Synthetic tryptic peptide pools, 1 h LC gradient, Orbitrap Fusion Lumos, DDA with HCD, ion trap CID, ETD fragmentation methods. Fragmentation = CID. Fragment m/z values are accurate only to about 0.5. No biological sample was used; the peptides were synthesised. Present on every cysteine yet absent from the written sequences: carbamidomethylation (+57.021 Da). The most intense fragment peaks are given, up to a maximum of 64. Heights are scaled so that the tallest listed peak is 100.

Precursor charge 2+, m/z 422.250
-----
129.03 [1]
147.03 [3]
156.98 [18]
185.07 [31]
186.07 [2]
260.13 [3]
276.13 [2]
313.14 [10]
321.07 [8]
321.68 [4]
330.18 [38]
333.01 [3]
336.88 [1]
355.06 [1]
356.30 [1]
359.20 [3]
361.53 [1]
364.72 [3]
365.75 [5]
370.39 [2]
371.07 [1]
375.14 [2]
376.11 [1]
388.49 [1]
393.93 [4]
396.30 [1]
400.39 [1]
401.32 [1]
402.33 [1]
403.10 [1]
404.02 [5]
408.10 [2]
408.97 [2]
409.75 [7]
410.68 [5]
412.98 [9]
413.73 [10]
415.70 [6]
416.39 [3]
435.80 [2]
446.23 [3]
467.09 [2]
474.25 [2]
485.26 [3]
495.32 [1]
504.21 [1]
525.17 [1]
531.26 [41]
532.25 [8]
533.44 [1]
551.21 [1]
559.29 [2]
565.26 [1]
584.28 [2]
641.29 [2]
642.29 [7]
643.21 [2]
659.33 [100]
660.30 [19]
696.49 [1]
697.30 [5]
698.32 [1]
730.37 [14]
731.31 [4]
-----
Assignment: LAQGDVLK (prob. 0.99)
PTMs: none; Formula: C37H66N10O12; Matched intensity: 75%; Observed mass: 842.485 Da; Termini: one end was not made by the enzyme
Fragment ions: y1 = 147.03, a2 = 156.98, b2 = 185.07, y2 = 260.13, b3 = 313.14, y6(2+) = 330.18, y3 = 359.20, y7(2+) = 365.75, parent-H2O(2+) = 412.98, b5 = 485.26, y5 = 531.26, y5 13C = 532.25, y6-NH3 = 642.29, y6-NH3 13C = 643.21, y6 = 659.33, y6 13C = 660.30, b7 = 697.30, b7 13C = 698.32, y7 = 730.37, y7 13C = 731.31